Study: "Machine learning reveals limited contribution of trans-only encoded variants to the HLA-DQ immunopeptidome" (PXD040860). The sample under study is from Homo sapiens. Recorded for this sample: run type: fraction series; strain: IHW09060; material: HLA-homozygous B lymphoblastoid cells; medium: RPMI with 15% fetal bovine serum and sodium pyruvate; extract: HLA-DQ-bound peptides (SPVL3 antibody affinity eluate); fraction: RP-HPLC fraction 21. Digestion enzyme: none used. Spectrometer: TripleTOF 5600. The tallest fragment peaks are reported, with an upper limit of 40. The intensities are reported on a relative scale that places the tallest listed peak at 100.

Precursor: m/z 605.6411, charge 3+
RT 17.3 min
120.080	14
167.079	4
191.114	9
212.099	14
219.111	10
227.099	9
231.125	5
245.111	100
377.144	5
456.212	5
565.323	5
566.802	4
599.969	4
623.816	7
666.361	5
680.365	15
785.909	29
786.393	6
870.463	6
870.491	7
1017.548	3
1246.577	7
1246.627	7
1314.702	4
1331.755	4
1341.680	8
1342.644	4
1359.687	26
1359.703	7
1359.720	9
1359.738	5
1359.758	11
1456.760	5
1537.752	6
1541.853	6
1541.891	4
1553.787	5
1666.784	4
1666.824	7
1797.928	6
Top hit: AFVKHSTVFDNLPNPE - confident
Modified residues: none
Chemical formula: C83H123N21O25
Monoisotopic mass: 1813.8999 Da
Explained intensity: 65%
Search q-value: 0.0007
Source protein: Serotransferrin (TF, Q29443)
Species: Bos taurus
Measured neutral mass: 1813.901 Da
Residues whose order the peaks leave open: A1-F2, V3-V8, P15-E16
Assignments:
120.080	14 = immonium F
167.079	4 = n/a
191.114	9 = a2+
212.099	14 = n/a
219.111	10 = b2+
227.099	9 = y2-H2O+
231.125	5 = n/a
245.111	100 = y2+
377.144	5 = FDN internal
456.212	5 = y4+
565.323	5 = b5-H2O+
566.802	4 = b10++
599.969	4 = precursor-NH3+++
623.816	7 = b11++
666.361	5 = n/a
680.365	15 = b12++
785.909	29 = b14++
786.393	6 = n/a
870.463	6 = n/a
870.491	7 = b8+
1017.548	3 = b9+
1246.577	7 = n/a
1246.627	7 = b11+
1314.702	4 = n/a
1331.755	4 = n/a
1341.680	8 = b12-H2O+
1342.644	4 = b12-NH3+
1359.687	26 = n/a
1359.703	7 = b12+
1359.720	9 = n/a
1359.738	5 = n/a
1359.758	11 = n/a
1456.760	5 = b13+
1537.752	6 = n/a
1541.853	6 = n/a
1541.891	4 = n/a
1553.787	5 = b14-NH3+
1666.784	4 = n/a
1666.824	7 = n/a
1797.928	6 = n/a